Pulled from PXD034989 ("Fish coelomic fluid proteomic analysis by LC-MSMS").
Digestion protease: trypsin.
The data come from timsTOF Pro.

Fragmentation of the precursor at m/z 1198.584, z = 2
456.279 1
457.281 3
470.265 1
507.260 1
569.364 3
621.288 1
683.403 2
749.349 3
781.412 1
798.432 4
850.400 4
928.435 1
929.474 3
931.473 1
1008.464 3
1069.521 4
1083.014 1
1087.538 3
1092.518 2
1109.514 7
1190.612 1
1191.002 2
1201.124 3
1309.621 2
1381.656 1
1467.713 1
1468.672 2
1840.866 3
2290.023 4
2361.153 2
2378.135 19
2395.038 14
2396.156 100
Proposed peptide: LTQLINDMSASITSATQDMVEK
Assignment confidence: 99%
Other candidates: n/a
Chemical formula: C99H170N26O38S2
Calculated mass: 2395.1611 Da
Explained intensity: 70%
Bond coverage: 11 of 21
From protein: Antifreeze protein type IV (LOC116036105, A0A8C9YIJ4)
Measured neutral mass: 2395.153 Da
Order not shown by the fragments: L1-L4, S9-A10, S11-I12, S14-A15, D18-K22
Peak identities:
b4 456.279
b5 569.364
y5 621.288
b6 683.403
y6 749.349
b7-NH3 781.412
b7 798.432
y7 850.400
b8 929.474
y9 1008.464
b10-H2O 1069.521
y20-NH3^2 1083.014
b10 1087.538
y10 1109.514
y12 1309.621
y14 1467.713
precursor 2396.156